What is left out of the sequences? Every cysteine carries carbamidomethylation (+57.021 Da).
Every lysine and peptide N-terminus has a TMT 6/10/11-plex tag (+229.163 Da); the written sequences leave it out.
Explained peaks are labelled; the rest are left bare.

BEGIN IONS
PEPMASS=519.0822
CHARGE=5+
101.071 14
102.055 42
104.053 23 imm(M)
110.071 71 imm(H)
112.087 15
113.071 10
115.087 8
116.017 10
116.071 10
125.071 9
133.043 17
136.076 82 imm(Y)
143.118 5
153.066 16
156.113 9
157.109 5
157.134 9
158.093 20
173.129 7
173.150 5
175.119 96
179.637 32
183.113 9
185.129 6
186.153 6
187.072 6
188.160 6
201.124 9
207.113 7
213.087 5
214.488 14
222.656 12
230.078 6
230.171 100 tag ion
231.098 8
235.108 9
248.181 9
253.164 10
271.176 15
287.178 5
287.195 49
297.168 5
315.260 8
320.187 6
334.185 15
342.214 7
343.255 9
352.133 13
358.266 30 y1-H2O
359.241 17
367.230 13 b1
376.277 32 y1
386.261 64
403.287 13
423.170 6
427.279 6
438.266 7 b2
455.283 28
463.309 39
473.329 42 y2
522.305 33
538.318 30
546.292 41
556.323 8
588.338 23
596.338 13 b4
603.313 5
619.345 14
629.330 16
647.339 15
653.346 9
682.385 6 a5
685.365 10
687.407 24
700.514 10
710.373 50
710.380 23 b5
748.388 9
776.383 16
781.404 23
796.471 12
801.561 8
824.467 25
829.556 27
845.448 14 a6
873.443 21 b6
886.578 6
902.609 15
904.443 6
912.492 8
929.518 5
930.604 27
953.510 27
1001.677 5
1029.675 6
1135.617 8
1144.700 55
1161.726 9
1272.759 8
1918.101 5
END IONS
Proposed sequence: HATGNYIIIMDADLSHHPK (highly likely, 90%)
Precursor mass error: +0.6 ppm | Share of listed intensity explained: 26% | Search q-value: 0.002 | Measured neutral mass: 2590.375 Da | Order taken from the database: T3-G4, I7-H17

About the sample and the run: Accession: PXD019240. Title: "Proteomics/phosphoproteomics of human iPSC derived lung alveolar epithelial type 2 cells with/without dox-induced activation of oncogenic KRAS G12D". Species of origin: Homo sapiens. Digestion: trypsin. For these measurements the instrument was Q Exactive HF-X. Fragment peaks have been charge-reduced to 1+ wherever their charge could be determined.